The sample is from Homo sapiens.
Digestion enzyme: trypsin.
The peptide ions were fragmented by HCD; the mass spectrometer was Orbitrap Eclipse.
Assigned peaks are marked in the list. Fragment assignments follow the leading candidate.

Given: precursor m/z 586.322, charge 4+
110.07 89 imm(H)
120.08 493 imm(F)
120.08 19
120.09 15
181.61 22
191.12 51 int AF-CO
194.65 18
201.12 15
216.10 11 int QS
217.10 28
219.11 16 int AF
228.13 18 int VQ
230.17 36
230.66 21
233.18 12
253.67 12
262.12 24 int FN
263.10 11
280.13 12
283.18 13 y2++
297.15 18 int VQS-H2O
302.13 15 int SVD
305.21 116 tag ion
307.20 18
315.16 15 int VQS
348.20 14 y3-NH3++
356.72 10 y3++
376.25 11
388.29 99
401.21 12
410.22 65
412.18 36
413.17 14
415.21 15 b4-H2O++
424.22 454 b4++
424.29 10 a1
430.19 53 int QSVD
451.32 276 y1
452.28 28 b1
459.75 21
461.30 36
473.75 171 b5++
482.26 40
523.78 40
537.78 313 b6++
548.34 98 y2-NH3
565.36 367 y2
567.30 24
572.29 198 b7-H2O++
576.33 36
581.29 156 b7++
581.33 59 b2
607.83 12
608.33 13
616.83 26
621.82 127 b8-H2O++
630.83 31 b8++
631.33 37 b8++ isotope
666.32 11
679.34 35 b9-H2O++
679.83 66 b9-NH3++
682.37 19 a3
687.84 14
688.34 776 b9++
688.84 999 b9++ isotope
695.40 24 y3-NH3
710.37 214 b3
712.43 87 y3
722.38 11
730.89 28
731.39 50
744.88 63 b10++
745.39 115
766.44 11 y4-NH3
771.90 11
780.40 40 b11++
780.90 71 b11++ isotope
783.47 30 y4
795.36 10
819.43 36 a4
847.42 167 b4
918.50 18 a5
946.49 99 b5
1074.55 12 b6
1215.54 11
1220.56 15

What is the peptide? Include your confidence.
(+304.21)-FEEHVQSVDIAAFNK(+304.21) - very high, 99%

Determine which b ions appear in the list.
b1, b2, b3, b4, b5, b6, b7, b8, b9, b10 and b11.